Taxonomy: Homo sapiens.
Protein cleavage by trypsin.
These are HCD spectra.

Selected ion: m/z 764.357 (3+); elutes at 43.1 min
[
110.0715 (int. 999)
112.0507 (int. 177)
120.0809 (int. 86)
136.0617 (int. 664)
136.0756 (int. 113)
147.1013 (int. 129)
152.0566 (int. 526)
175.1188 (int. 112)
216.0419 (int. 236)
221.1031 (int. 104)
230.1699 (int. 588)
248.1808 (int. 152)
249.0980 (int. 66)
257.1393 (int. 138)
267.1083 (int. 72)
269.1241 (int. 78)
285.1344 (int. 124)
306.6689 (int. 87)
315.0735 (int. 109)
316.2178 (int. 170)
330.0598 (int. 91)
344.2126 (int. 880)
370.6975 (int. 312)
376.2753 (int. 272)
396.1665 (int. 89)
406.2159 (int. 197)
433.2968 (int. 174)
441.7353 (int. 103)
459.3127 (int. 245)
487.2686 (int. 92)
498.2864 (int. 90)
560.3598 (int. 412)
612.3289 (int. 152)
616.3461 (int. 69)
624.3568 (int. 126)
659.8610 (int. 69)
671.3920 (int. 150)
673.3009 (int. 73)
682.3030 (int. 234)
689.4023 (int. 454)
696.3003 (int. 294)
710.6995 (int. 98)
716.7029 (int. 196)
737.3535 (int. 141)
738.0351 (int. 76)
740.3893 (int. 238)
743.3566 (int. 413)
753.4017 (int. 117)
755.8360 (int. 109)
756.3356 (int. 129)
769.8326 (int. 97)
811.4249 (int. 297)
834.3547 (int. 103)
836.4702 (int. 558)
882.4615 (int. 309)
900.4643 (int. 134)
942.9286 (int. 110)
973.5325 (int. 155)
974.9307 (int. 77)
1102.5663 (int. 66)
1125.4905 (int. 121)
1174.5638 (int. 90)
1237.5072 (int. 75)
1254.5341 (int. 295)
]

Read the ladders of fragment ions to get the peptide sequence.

A neutral mass of 2290.049 Da follows from the precursor at m/z 764.357 with charge 3+.

In the y series, reading runs from the C-terminus and begins at water plus a proton (19.018):
y1 376.2753: +357.2575 = K(+229.16)
y3 624.3568: +248.0815 = possibly M(+15.99) + T (order not shown)
y4 753.4017: +129.0449 = E
y5 900.4643: +147.0626 = F
The gap from the last y ion to the whole peptide (MH+) is 1390.59, which corresponds to an unread stretch

b ladder, starting at 1.007 for a proton, read from the N-terminus:
b1 344.2126: +343.2053 = N with the terminal +229.16
b3 498.2864: +154.0738 = possibly G + P (order not shown)
b4 612.3289: +114.0425 = N
b5 740.3893: +128.0604 = Q
b6 811.4249: +71.0356 = A
b7 882.4615: +71.0366 = A
b8 1125.4905: +243.0290 = Y(+79.97)
b9 1254.5341: +129.0436 = E

Between the cleavages of b 1254.5341 and y 900.4643, by the precursor mass: 137.07 = H

The steps fix (tmt)-N[154.0738 Da]NQAAY(ph)EHFE[248.0815 Da]K(tmt), where a mass stands for residues that they leave open.

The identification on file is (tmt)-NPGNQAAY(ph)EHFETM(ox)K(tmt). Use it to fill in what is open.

154.0738 Da is PG, whose residues add up to 154.074.
248.0815 Da is TM(ox), whose residues add up to 248.083.
Calculated mass 2290.050 Da; observed 2290.049 Da.

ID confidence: confident
Interpreted peaks: 110.0715 immonium H, 120.0809 immonium F, 136.0756 immonium Y, 216.0419 immonium Y(ph), 230.1699 tag ion, 269.1241 internal-PGN, 316.2178 a1, 344.2126 b1, 376.2753 y1, 441.7353 y5-H2O²⁺, 459.3127 y2-CH4SO, 498.2864 b3, 560.3598 y3-CH4SO, 612.3289 b4, 624.3568 y3, 689.4023 y4-CH4SO, 696.3003 b10²⁺, 740.3893 b5, 753.4017 y4, 769.8326 b11²⁺, 811.4249 b6, 834.3547 b12²⁺, 836.4702 y5-CH4SO, 882.4615 b7, 900.4643 y5, 973.5325 y6-CH4SO, 1102.5663 y7-CH4SO, 1125.4905 b8, 1237.5072 b9-NH3, 1254.5341 b9